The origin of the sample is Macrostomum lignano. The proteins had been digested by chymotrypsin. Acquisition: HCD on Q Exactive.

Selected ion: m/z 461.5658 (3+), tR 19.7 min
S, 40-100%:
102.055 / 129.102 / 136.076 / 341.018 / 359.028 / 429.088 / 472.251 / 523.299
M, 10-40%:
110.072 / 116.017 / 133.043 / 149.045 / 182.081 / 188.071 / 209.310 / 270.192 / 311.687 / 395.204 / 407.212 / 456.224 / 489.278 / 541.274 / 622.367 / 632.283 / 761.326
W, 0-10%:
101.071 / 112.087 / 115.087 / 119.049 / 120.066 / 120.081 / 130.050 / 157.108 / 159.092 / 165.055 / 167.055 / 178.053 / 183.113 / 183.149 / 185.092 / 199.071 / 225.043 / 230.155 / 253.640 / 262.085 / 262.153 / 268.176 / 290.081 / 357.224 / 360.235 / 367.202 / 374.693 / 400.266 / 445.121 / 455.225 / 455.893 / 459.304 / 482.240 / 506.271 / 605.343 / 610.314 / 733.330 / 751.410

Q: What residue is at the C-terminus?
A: It is tyrosine (Y).

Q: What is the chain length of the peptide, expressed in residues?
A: Number of residues: 11.

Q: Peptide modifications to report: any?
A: Yes, the peptide bears carbamidomethylation on C5.

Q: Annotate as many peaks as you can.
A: 182.081 y1, 395.204 y3, 523.299 y4, 262.153 y4++, 622.367 y5, 311.687 y5++, 751.410 y6, 456.224 y7++, 270.192 b2, 357.224 b3, 472.251 b4, 632.283 b5, 761.326 b6, 506.271 y4-NH3, 253.640 y4-NH3++, 605.343 y5-NH3, 367.202 y6-H2O++, 455.225 b4-NH3, 733.330 a6, 455.893 prec-NH3+++, 102.055 imm. E, 112.087 imm. R-NH3, 133.043 imm. C(cam), 136.076 imm. Y

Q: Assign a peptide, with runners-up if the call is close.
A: RLSDC(cam)EVKRGY
Match probability: 0.99
Other candidates: none found

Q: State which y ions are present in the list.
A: y1, y3, y4, y5, y6 and y7.

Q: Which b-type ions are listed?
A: b2, b3, b4, b5 and b6.